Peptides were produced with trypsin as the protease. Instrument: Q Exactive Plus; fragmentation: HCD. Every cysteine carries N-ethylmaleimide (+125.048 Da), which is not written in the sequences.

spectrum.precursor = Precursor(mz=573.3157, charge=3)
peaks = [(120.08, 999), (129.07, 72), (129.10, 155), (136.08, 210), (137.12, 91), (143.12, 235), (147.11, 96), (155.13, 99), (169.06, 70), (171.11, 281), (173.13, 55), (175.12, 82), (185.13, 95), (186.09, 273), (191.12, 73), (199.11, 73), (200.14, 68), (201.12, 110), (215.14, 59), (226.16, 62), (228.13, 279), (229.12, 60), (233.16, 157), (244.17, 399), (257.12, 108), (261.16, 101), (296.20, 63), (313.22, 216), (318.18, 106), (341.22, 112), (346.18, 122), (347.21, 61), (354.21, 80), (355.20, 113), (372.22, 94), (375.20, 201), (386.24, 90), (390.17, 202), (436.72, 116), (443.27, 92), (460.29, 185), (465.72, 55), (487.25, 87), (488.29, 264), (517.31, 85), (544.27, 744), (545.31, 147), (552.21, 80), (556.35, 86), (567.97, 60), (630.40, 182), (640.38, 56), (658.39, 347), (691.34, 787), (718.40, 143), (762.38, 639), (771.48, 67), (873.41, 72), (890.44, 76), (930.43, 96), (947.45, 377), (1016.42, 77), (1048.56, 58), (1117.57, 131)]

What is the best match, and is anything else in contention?
IGGIFIGIGQAFGDQPK (prob. 99%)

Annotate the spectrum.
120.08 = immonium F; 129.10 = y(1)-18; 143.12 = a(2); 147.11 = y(1); 171.11 = b(2); 186.09 = int(GQ); 200.14 = a(3); 226.16 = y(2)-18; 228.13 = b(3); 233.16 = int(IF-28); 244.17 = y(2); 257.12 = int(GQA); 261.16 = int(IF); 313.22 = a(4); 318.18 = int(GIF); 341.22 = b(4); 346.18 = y(6)^2; 354.21 = y(3)-18; 355.20 = y(3)-17; 372.22 = y(3); 375.20 = int(GGIF); 436.72 = y(8)-18^2; 460.29 = a(5); 465.72 = y(9)-17^2; 487.25 = y(4); 488.29 = b(5); 544.27 = y(5); 630.40 = a(7); 640.38 = b(7)-18; 658.39 = b(7); 691.34 = y(6); 762.38 = y(7); 771.48 = b(8); 873.41 = y(8)-17; 890.44 = y(8); 930.43 = y(9)-17; 947.45 = y(9); 1117.57 = y(11)

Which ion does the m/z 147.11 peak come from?
It is y(1) at m/z 147.11: the last residue (K), charge 1+.

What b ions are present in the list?
b2, b3, b4, b5, b7 and b8.

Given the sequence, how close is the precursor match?
The deviation from the calculated m/z of 573.3139 is +3.1 ppm.

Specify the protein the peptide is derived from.
Sorting nexin (SH3PX1, Q9NCC3), residues 439 to 455.